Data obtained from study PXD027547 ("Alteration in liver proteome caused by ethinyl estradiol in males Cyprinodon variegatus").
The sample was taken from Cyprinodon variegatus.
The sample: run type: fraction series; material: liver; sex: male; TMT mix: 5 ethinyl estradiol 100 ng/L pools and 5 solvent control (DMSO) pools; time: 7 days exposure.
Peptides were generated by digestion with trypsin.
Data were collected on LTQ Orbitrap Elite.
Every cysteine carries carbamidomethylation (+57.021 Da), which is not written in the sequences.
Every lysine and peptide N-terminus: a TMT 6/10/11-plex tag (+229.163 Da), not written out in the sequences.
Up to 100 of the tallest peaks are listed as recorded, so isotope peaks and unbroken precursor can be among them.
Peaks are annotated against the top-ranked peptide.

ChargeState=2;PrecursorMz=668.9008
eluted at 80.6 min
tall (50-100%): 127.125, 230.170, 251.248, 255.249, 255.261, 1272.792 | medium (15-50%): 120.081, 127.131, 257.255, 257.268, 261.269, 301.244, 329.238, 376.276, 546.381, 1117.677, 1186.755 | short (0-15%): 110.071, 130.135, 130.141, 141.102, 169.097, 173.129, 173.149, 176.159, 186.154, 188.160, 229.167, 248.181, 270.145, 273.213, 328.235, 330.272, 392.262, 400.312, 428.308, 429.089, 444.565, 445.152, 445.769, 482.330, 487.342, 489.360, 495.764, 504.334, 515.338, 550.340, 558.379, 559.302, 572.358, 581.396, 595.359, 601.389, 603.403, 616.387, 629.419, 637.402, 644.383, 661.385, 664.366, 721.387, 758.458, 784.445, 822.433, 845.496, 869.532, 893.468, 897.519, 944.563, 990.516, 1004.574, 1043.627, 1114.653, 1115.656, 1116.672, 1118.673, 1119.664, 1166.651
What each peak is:
376.276 → y1+
489.360 → y2+
546.381 → y3+
329.238 → b1+
428.308 → b2+
515.338 → b3+
644.383 → b4+
629.419 → y4-CH4SO+
758.458 → y5-CH4SO+
845.496 → y6-CH4SO+
944.563 → y7-CH4SO+
784.445 → b6-CH4SO+
897.519 → b7-CH4SO+
301.244 → a1+
400.312 → a2+
487.342 → a3+
616.387 → a4+
230.170 → tag ion
127.125 → reporter ion
127.131 → reporter ion
130.135 → reporter ion
130.141 → reporter ion
Possible sequences:
#1 VVSEM[+15.9949]GIK, near certain
Chemical formula: C53[13C]8H107N11[15N]2O17S | Matched intensity: 40% | Bond coverage: 7 of 7 | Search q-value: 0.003 | From protein: Medium-chain acyl-CoA ligase ACSF2, mitochondrial (A0A3Q2E2I4) | Protein positions: 390-397 | Organism: Cyprinodon variegatus | Neutral mass: 1335.787 Da | Order not shown by the fragments: none